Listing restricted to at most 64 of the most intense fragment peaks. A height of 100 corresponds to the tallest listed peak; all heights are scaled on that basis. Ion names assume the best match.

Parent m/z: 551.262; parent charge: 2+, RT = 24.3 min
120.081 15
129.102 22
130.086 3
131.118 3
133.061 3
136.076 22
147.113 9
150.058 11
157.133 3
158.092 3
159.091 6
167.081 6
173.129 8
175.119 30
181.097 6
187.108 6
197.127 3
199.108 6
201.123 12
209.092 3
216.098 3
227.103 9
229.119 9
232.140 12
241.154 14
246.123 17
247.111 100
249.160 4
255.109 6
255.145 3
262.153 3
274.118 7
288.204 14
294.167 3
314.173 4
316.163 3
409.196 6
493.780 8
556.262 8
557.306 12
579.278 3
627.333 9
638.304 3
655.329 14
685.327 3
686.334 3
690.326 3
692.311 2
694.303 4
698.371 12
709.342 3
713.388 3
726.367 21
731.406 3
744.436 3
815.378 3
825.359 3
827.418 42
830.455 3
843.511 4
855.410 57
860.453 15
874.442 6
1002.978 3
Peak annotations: 247.111 = y2, 855.410 = b7, 827.418 = a7, 726.367 = b6, 120.081 = Imm-F, 655.329 = b5, 698.371 = a6, 150.058 = y1, 627.333 = a5, 556.262 = b4, 409.196 = b3, 294.167 = b2, 709.342 = b6-NH3, 638.304 = b5-NH3
Best candidate: HRDFVAEPM
Probability: 99%
Molecular formula: C48H72N14O14S
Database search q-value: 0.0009
Taxon: Homo sapiens
Measured neutral mass: 1100.509 Da

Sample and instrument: The sample is from Homo sapiens. Nuclear extracts of stable Flag-OTUD5 Hep3B cells; anti-Flag M2 bead immunoprecipitation; LC-MS/MS on Q Exactive HF (75 min gradient). Recorded for this sample: strain: Hep3B; material: nuclear extract; genotype: stable Flag-OTUD5 overexpression; treatment: bait: Flag-OTUD5; medium: DMEM with 10% FBS; extract: anti-Flag M2 immunoprecipitation. Digest: trypsin. Peptides were fragmented with HCD and the spectra were recorded on Q Exactive HF.